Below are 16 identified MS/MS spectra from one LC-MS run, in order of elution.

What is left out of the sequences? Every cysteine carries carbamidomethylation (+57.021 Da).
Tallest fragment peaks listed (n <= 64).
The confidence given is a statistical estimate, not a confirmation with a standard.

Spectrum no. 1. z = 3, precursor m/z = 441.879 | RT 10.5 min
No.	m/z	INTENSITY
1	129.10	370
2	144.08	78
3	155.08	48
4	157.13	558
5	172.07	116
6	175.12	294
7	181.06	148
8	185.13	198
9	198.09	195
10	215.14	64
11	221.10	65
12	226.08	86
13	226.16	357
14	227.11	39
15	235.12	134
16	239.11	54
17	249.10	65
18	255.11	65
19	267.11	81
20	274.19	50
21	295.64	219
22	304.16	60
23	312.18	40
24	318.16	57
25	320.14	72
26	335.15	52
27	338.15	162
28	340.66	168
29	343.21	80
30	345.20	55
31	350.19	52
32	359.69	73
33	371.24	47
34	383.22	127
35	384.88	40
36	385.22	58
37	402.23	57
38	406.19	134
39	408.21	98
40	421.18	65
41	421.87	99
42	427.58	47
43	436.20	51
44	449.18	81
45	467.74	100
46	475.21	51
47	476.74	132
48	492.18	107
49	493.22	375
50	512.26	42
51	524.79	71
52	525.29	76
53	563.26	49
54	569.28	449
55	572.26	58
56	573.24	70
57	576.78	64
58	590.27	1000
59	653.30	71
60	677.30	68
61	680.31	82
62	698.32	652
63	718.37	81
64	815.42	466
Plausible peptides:
* [Carbamyl]-QAEHPKPSACR | 99%
Peak labels:
144.08 a1
172.07 b1
175.12 y1
226.08 b2-17
226.16 int PK
235.12 int HP
239.11 int EH-28
249.10 int EH-18
255.11 b4(2+)
267.11 int EH
295.64 y5(2+)
318.16 y8(3+)
320.14 int AEH-18
335.15 y2
338.15 int AEH
359.69 y6(2+)
406.19 y3
408.21 y7(2+)
436.20 precursor-17(3+)
467.74 y8-18(2+)
475.21 y4-18
476.74 y8(2+)
492.18 b4-17
493.22 y4
572.26 y5-18
573.24 y5-17
576.78 y10(2+)
590.27 y5
718.37 y6
815.42 y7

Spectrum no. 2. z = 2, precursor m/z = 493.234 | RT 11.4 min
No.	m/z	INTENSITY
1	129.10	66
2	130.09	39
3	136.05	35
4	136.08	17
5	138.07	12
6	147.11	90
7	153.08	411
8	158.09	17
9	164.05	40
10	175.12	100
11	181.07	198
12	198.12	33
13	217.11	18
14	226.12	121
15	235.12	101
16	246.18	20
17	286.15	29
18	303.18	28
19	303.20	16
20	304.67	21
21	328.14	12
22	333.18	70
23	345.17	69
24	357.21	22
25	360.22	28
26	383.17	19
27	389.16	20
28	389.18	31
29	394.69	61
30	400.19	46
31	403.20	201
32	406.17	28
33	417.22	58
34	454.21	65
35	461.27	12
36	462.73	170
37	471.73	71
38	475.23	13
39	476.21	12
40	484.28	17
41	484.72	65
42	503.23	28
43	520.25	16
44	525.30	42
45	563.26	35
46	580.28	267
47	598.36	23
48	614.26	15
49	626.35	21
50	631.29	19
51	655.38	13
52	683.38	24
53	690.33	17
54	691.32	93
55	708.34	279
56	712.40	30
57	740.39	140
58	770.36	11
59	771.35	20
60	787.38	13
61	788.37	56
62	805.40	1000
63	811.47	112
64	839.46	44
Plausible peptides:
* [Carbamyl]-HPQYNQR | 99%
Peak labels:
136.08 imm. Y
153.08 a1
158.09 y1-17
175.12 y1
181.07 b1
198.12 int PQ-28
226.12 int PQ
286.15 y2-17
303.18 y2
389.16 b3-17
389.18 int PQY
394.69 y6-17(2+)
400.19 y3-17
403.20 y6(2+)
406.17 int QYN
417.22 y3
484.72 precursor-17(2+)
503.23 int PQYN
563.26 y4-17
580.28 y4
631.29 int PQYNQ
691.32 y5-17
708.34 y5
788.37 y6-17
805.40 y6

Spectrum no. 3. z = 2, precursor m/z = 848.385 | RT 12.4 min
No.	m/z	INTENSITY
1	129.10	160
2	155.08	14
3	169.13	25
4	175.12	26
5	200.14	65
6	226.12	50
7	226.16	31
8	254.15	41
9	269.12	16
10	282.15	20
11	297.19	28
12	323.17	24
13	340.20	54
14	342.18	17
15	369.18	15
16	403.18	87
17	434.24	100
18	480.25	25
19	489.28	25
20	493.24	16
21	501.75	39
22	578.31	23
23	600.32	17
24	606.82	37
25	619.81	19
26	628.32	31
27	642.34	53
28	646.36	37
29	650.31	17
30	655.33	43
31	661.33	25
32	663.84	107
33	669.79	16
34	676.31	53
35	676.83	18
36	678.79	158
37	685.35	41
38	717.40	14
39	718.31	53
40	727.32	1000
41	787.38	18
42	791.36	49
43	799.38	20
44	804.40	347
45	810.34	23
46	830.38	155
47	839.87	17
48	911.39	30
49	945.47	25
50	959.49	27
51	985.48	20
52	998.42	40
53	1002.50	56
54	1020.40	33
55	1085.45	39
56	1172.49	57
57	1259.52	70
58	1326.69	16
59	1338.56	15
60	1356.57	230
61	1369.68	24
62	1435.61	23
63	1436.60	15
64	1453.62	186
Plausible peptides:
* [Carbamyl]-AKPPSSSSTCTDSATR | 99%
Peak labels:
175.12 y1
226.12 b2-17
226.16 int KP
282.15 int PPS
323.17 b3-17
340.20 b3
369.18 int PPSS
434.24 y4
650.31 y6
669.79 y13-18(2+)
678.79 y13(2+)
718.31 y14-18(2+)
727.32 y14(2+)
791.36 y15(2+)
810.34 y7
839.87 precursor-17(2+)
911.39 y8
998.42 y9
1085.45 y10
1172.49 y11
1259.52 y12
1338.56 y13-18
1356.57 y13
1435.61 y14-18
1436.60 y14-17
1453.62 y14

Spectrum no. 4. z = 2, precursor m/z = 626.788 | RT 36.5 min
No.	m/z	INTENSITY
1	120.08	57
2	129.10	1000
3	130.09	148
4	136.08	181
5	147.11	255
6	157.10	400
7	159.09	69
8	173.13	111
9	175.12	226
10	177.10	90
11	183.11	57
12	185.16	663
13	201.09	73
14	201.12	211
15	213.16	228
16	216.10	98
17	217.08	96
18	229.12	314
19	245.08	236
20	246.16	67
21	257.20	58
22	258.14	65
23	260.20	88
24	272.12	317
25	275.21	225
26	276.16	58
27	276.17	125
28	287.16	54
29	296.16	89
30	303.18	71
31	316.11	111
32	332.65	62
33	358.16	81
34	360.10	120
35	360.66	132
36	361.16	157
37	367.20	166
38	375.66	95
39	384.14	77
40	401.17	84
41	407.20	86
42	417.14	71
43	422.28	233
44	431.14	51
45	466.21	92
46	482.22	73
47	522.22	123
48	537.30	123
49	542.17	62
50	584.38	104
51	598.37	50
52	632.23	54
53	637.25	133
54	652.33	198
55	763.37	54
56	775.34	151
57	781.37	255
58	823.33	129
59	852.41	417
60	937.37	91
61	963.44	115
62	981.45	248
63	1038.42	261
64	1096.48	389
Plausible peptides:
* [Carbamyl]-LDEAEDDFKK | 99%
Peak labels:
120.08 imm. F
129.10 a1
130.09 y1-17
147.11 y1
157.10 b1
201.09 int EA
217.08 int DE-28
245.08 int DE
257.20 y2-18
272.12 b2
275.21 y2
276.17 int FK
316.11 int DEA
360.10 int EDD
401.17 b3
422.28 y3
431.14 int AEDD
482.22 y8-18(2+)
537.30 y4
652.33 y5
763.37 y6-18
781.37 y6
852.41 y7
963.44 y8-18
981.45 y8
1096.48 y9

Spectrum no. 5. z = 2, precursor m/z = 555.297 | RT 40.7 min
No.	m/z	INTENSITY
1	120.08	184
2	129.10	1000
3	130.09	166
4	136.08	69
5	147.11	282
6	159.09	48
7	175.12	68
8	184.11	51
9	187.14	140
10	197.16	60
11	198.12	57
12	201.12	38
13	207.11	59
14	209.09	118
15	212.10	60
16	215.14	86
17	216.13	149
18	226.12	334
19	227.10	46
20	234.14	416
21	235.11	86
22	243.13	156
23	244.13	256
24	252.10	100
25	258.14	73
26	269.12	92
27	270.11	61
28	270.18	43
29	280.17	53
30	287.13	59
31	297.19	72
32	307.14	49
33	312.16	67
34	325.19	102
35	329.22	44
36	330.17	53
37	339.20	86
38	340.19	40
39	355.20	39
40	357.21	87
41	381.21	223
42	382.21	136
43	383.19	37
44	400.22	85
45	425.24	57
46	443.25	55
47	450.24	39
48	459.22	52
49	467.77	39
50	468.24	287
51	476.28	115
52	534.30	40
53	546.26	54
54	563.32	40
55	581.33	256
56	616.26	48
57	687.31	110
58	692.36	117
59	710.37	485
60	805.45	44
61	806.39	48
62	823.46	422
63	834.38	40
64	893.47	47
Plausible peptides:
* [Carbamyl]-DKLELSFSK | 99%
Peak labels:
120.08 imm. F
129.10 y1-18
130.09 y1-17
147.11 y1
201.12 int LS
207.11 int SF-28
215.14 int LE-28
216.13 y2-18
234.14 y2
235.11 int SF
243.13 int LE
269.12 b2-18
270.11 b2-17
287.13 b2
312.16 int ELS-18
330.17 int ELS
381.21 y3
382.21 b3-18
383.19 b3-17
400.22 b3
443.25 int LELS
450.24 y4-18
467.77 y8-17(2+)
468.24 y4
476.28 y8(2+)
563.32 y5-18
581.33 y5
692.36 y6-18
710.37 y6
805.45 y7-18
823.46 y7

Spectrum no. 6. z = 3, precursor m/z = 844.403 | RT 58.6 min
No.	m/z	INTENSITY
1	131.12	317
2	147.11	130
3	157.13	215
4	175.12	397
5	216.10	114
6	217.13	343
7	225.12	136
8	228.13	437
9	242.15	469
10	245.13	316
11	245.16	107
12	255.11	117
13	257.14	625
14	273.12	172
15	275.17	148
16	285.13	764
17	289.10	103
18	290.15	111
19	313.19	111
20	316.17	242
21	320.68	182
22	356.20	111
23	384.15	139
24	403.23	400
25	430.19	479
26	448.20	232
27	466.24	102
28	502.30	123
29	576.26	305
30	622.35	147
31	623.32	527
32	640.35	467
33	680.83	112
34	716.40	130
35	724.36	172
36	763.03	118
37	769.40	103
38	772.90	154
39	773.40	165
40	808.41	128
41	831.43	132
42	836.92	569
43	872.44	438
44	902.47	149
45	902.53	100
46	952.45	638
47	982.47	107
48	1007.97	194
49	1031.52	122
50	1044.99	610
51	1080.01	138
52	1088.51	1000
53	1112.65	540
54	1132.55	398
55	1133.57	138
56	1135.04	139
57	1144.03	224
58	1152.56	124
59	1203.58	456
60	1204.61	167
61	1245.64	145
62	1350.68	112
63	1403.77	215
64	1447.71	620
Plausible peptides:
* [Carbamyl]-ALQSGQCAGAALDVFTEEPPRDR | 99%
Peak labels:
175.12 y1
216.10 int QS
228.13 b2
242.15 int LQ
273.12 y2-17
289.10 int QC
290.15 y2
313.19 int GAAL
320.68 y5(2+)
356.20 b3
466.24 int PPRD
622.35 y5-18
623.32 y10(2+)
640.35 y5
680.83 y11(2+)
769.40 y6
772.90 y13(2+)
773.40 y13(2+) 13C
808.41 y14(2+)
836.92 y15(2+)
872.44 y16(2+)
952.45 y17(2+)
982.47 y8-17
1007.97 y18-17(2+)
1044.99 y19(2+)
1080.01 y20-17(2+)
1088.51 y20(2+)
1144.03 y21-17(2+)
1152.56 y21(2+)
1245.64 y10

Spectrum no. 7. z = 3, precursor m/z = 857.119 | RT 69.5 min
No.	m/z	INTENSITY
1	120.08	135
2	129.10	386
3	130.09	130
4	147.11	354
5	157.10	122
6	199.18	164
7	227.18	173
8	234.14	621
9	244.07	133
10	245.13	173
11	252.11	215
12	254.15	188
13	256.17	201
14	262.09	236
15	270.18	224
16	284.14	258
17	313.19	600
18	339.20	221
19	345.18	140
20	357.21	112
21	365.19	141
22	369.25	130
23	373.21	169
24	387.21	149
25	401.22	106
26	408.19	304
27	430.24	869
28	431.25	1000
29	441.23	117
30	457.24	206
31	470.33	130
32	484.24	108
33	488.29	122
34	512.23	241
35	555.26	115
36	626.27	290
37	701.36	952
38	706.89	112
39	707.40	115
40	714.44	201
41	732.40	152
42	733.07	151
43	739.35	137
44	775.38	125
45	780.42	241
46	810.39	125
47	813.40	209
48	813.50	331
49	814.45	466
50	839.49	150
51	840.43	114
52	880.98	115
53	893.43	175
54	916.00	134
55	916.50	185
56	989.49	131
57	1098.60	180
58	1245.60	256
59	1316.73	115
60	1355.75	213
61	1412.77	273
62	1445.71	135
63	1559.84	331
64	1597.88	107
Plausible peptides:
* [Carbamyl]-MSLHNLATVFGPTLLRPSEVESK | 99%
Peak labels:
120.08 imm. F
129.10 y1-18
130.09 y1-17
147.11 y1
234.14 y2
244.07 b2-18
262.09 b2
345.18 y3-18
365.19 int LHN
401.22 int VFGP
457.24 y8-18(2+)
484.24 a4
512.23 b4
626.27 b5
706.89 y13(2+)
732.40 y20(3+)
739.35 b6
775.38 y7
780.42 y14(2+)
810.39 b7
893.43 b8-18
916.00 y17(2+)
916.50 y17(2+) 13C
1355.75 y12
1412.77 y13
1559.84 y14

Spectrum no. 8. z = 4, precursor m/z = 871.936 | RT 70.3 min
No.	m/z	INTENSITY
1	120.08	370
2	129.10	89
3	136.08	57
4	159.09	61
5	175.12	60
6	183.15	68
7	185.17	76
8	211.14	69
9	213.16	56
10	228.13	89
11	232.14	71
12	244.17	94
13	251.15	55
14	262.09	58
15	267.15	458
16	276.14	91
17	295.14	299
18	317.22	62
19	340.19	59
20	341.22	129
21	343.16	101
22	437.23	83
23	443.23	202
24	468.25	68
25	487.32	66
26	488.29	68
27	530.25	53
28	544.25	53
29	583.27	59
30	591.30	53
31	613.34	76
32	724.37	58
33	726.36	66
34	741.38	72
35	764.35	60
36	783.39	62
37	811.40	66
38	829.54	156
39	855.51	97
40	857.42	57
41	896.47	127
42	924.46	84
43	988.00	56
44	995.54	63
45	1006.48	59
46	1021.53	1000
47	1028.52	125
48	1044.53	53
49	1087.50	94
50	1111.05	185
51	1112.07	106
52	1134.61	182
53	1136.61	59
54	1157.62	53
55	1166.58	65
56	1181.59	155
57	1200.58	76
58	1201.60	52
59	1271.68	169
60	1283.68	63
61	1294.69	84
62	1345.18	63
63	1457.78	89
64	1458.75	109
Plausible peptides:
* FFLNM[Oxidation]KPEIQPSDTSYLWHIPLSYVTEGR | 90%
Peak labels:
120.08 imm. F
136.08 imm. Y
159.09 imm. W
175.12 y1
183.15 int IP-28
211.14 int IP
228.13 int LN
232.14 y2
251.15 int HI
262.09 int NM[Oxidation]
267.15 a2
276.14 int M[Oxidation]K
295.14 b2
340.19 int PEI
437.23 int LWH
468.25 int PEIQ
724.37 y6
811.40 y7
1006.48 b8-17
1021.53 y9
1111.05 y19(2+)
1134.61 y10
1166.58 y20-17(2+)
1271.68 y11

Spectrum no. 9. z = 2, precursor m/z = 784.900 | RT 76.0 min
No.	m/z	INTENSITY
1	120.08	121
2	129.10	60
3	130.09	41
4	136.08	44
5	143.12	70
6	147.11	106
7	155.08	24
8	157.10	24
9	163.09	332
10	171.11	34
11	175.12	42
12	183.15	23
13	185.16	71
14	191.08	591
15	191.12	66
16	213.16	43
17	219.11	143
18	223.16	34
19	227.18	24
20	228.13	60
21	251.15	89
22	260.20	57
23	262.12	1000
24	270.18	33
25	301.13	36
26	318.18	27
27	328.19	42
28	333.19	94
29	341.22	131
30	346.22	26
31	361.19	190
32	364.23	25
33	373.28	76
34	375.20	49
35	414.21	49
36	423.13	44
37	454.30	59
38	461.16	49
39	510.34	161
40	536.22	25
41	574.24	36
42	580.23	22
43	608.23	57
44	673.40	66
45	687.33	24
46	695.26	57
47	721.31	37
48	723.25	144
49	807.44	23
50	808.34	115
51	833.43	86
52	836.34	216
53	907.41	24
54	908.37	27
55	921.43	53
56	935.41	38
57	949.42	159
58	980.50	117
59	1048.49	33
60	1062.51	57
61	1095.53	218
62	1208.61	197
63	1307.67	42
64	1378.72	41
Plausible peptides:
* [Carbamyl]-FAVLDFCYHLLK | 99%
Peak labels:
120.08 imm. F
129.10 y1-18
130.09 y1-17
136.08 imm. Y
143.12 int AV-28
147.11 y1
163.09 a1
171.11 int AV
185.16 int VL-28
191.08 b1
213.16 int VL
223.16 int HL-28
227.18 int LL
251.15 int HL
260.20 y2
262.12 b2
301.13 int YH
328.19 int VLD
333.19 a3
361.19 b3
364.23 int HLL
373.28 y3
414.21 int YHL
423.13 int DFC
461.16 int CYH
510.34 y4
536.22 int LDFC
574.24 int CYHL
608.23 int FCYH
673.40 y5
833.43 y6
980.50 y7
1095.53 y8
1208.61 y9
1307.67 y10
1378.72 y11

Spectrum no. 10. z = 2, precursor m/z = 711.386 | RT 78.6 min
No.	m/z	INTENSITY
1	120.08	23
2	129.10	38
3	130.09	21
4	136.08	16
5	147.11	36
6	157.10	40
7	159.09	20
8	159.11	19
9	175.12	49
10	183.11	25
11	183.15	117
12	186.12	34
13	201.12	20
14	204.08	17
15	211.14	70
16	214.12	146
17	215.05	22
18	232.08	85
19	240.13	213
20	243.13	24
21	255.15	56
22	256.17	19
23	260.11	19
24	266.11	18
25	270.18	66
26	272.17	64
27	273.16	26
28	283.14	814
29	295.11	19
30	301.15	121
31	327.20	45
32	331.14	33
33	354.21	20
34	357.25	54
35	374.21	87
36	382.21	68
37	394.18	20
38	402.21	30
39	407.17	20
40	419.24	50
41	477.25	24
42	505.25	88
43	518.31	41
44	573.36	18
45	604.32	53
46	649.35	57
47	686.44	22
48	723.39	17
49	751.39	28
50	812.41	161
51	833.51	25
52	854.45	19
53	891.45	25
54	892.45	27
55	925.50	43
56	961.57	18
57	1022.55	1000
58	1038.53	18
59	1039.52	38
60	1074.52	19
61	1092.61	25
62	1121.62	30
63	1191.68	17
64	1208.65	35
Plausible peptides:
* [Carbamyl]-GLSVPIYMVFPR | 99%
Peak labels:
120.08 imm. F
136.08 imm. Y
175.12 y1
183.11 int LS-18
183.15 int PI-28
186.12 a2
201.12 int LS
211.14 int PI
214.12 b2
255.15 y2-17
272.17 y2
273.16 a3
283.14 b3-18
295.11 int YM
301.15 b3
374.21 int PIY
382.21 b4-18
394.18 int YMV
402.21 y3-17
419.24 y3
505.25 int PIYM
518.31 y4
604.32 int PIYMV
649.35 y5
751.39 int PIYMVF
812.41 y6
925.50 y7
1022.55 y8
1121.62 y9
1208.65 y10

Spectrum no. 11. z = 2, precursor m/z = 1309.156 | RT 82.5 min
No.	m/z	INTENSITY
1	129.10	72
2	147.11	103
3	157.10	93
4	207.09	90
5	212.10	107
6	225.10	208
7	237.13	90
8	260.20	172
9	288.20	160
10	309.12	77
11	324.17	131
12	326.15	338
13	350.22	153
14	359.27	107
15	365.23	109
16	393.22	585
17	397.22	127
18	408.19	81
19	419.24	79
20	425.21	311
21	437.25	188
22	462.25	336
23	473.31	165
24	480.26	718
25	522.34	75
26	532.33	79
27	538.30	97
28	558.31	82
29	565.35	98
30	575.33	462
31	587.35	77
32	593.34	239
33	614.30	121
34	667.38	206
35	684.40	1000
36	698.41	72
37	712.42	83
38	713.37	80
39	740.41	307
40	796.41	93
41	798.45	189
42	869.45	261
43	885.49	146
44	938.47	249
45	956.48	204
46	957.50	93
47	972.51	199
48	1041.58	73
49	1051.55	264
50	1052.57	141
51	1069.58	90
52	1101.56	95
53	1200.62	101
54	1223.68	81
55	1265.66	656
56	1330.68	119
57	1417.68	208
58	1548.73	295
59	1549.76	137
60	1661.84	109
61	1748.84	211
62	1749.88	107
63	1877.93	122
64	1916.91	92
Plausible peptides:
* [Carbamyl]-LVHSLFESIMSTQESSNPNNVLK | 99%
Peak labels:
129.10 a1
147.11 y1
157.10 b1
207.09 int HS-18
212.10 int NP
225.10 int HS
237.13 int VH
260.20 y2
324.17 int VHS
326.15 int NPN
359.27 y3
365.23 a3
393.22 b3
425.21 int PNNV
437.25 int VHSL
462.25 b4-18
473.31 y4
480.26 b4
538.30 int PNNVL
565.35 a5
575.33 b5-18
587.35 y5
593.34 b5
667.38 y6-17
684.40 y6
740.41 b6
798.45 y7
869.45 b7
885.49 y8
938.47 b8-18
956.48 b8
972.51 y9
1051.55 b9-18
1069.58 b9
1101.56 y10
1417.68 y13
1548.73 y14
1748.84 y16

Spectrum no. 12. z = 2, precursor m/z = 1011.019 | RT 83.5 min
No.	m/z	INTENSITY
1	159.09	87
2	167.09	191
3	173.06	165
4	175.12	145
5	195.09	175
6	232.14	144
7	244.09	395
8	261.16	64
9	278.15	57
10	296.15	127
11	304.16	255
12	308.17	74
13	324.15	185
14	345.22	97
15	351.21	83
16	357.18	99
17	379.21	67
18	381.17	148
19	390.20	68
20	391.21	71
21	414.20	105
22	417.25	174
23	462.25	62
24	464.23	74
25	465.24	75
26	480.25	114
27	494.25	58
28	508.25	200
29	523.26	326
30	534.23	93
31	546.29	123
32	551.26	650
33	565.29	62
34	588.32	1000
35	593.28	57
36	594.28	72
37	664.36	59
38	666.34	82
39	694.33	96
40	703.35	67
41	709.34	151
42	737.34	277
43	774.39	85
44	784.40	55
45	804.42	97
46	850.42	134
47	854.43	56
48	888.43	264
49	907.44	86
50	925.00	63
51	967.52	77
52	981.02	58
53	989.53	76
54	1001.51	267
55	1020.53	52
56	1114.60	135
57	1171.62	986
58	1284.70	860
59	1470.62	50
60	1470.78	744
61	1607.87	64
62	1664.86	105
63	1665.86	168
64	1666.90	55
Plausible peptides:
* [Carbamyl]-EALGHWLGLLNADGWIGR | 99%
Peak labels:
159.09 imm. W
167.09 int GH-28
173.06 b1
175.12 y1
195.09 int GH
232.14 y2
244.09 b2
296.15 int HW-28
308.17 int LGH
324.15 int HW
345.22 y3
357.18 b3
379.21 int ALGH
381.17 int GHW
414.20 b4
494.25 int LGHW
523.26 a5
551.26 b5
588.32 y5
703.35 y6
709.34 a6
737.34 b6
774.39 y7
804.42 y14(2+)
850.42 b7
888.43 y8
907.44 b8
925.00 y17(2+)
1001.51 y9
1114.60 y10
1171.62 y11
1284.70 y12
1470.78 y13
1664.86 y15
1665.86 y15 13C

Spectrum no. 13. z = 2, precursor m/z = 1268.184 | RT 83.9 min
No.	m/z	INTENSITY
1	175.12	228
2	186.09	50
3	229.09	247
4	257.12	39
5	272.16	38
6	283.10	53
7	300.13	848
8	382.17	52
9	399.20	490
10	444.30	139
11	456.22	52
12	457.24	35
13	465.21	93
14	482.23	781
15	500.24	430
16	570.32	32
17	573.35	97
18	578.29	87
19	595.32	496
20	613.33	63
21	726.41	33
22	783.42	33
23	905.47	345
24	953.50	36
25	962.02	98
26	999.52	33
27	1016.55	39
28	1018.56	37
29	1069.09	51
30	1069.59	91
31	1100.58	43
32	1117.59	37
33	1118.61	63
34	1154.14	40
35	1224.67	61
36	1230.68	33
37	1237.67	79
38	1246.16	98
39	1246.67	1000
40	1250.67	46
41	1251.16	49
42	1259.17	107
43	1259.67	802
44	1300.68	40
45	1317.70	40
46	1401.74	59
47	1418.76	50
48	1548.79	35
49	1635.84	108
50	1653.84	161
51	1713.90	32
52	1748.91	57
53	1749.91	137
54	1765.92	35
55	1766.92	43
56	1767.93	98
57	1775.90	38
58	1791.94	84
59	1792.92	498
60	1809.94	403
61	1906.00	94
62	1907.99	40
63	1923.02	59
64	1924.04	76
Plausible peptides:
* [Carbamyl]-GQAVTLLPFFTSLTGGSLEELRR | 99%
Peak labels:
175.12 y1
229.09 b2
272.16 int AVT
283.10 b3-17
300.13 b3
382.17 b4-17
399.20 b4
444.30 y3
482.23 b5-18
500.24 b5
573.35 y4
595.32 b6-18
613.33 b6
726.41 b7
783.42 y14(2+)
905.47 y16(2+)
953.50 b9-17
962.02 y17(2+)
999.52 y9-17
1016.55 y9
1018.56 y18(2+)
1069.09 y19(2+)
1069.59 y19(2+) 13C
1100.58 b10-17
1117.59 b10
1118.61 y20(2+)
1154.14 y21(2+)
1230.68 y11
1259.17 precursor-18(2+)
1259.67 precursor-17(2+)
1300.68 y12-17
1317.70 y12
1401.74 b13-17
1418.76 b13
1548.79 y14-17
1791.94 y16-18
1792.92 y16-17
1809.94 y16
1906.00 y17-17
1923.02 y17
1924.04 y17 13C

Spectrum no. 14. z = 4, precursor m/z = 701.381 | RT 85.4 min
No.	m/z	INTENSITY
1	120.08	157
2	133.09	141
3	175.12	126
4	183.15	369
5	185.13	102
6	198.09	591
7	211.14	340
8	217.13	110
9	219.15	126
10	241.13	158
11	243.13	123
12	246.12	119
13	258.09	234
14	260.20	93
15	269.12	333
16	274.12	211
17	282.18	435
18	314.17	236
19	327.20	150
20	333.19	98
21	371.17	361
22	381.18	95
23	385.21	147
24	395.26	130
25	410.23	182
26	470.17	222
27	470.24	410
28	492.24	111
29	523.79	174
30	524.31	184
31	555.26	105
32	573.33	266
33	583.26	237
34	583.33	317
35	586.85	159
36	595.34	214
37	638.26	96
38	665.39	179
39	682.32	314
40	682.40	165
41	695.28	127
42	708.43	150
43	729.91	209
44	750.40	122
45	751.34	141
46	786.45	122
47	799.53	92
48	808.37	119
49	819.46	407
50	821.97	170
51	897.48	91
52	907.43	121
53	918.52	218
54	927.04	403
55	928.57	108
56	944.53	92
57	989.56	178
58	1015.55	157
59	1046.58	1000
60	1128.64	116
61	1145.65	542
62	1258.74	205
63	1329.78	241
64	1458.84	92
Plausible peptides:
* [Carbamyl]-GPAPDPCLVPLALEALVGAVHVLHASR | 99%
Peak labels:
175.12 y1
183.15 int PL-28
185.13 int LA
198.09 b2
211.14 int PL
241.13 a3
243.13 int LE
258.09 int PC
269.12 b3
282.18 int PLA
314.17 int ALE
327.20 int VGAV
333.19 y3
371.17 int PCL
381.18 int PAPD
385.21 int ALEA
395.26 int PLAL
410.23 y7(2+)
470.17 int PDPC
470.24 y4
523.79 y10(2+)
524.31 int PLALE
573.33 y11(2+)
583.26 int PDPCL
583.33 y5
595.34 int PLALEA
638.26 int PAPDPC
665.39 y13(2+)
682.32 int PDPCLV
682.40 y6
729.91 y14(2+)
786.45 y15(2+)
819.46 y7
821.97 y16(2+)
918.52 y8
927.04 y18(2+)
989.56 y9
1046.58 y10
1145.65 y11
1258.74 y12
1329.78 y13

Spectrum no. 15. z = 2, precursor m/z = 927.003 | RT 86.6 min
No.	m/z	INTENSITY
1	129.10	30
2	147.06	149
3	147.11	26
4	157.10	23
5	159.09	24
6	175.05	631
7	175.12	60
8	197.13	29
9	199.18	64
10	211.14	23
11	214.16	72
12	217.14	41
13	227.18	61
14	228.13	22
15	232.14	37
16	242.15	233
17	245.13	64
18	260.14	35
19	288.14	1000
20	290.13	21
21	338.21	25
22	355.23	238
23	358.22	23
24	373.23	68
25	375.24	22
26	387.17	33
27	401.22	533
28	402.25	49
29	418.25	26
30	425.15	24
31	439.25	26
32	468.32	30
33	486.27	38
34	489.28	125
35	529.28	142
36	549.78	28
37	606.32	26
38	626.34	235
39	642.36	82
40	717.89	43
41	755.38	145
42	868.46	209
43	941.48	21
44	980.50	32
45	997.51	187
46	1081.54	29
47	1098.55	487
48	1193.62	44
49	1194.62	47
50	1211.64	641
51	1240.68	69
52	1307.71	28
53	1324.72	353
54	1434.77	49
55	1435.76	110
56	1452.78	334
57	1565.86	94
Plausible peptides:
* [Carbamyl]-MLIQILTELEHSGIGR | 99%
Peak labels:
147.06 a1
175.05 b1
175.12 y1
199.18 int LI-28
214.16 int IQ-28
227.18 int LI
228.13 int GIG
232.14 y2
242.15 int IQ
260.14 a2
288.14 b2
355.23 int LIQ
373.23 a3
401.22 b3
402.25 y4
468.32 int LIQI
489.28 y5
529.28 b4
549.78 y10(2+)
606.32 y11(2+)
626.34 y6
642.36 b5
717.89 y13-18(2+)
755.38 y7
868.46 y8
997.51 y9
1098.55 y10
1193.62 y11-18
1194.62 y11-17
1211.64 y11
1324.72 y12
1434.77 y13-18
1435.76 y13-17
1452.78 y13
1565.86 y14

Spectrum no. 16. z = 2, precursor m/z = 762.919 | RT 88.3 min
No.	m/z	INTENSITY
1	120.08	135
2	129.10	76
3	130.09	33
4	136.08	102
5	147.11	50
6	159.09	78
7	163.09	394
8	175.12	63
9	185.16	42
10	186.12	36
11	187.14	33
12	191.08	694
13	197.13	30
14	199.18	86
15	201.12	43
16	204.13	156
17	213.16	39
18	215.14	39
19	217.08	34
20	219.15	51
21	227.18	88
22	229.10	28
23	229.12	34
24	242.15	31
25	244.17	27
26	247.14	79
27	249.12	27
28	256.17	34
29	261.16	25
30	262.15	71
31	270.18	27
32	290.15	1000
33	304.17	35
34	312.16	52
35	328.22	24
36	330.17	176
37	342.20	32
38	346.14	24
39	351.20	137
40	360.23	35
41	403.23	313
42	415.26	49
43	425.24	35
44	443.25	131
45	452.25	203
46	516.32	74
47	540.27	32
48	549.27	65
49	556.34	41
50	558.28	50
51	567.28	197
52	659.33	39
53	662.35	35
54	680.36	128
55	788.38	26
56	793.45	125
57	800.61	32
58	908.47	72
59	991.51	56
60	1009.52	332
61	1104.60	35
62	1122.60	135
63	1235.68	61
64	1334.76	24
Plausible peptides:
* [Carbamyl]-FVLITDILDTFGK | 99%
Peak labels:
120.08 imm. F
129.10 y1-18
130.09 y1-17
147.11 y1
163.09 a1
185.16 int VL-28
186.12 y2-18
187.14 int IT-28
191.08 b1
197.13 int IT-18
199.18 int LI-28
201.12 int DI-28
204.13 y2
213.16 int VL
215.14 int IT
217.08 int TD
227.18 int LI
229.12 int DI
249.12 int TF
262.15 a2
290.15 b2
312.16 int ITD-18
328.22 int LIT
330.17 int ITD
342.20 int DIL
351.20 y3
403.23 b3
443.25 int LITD
452.25 y4
516.32 b4
549.27 y5-18
567.28 y5
662.35 y6-18
680.36 y6
793.45 y7
908.47 y8
991.51 y9-18
1009.52 y9
1122.60 y10
1235.68 y11
1334.76 y12

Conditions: The origin of the sample is Homo sapiens. Enzymatic digestion was performed using trypsin. The experiment used HCD for fragmentation.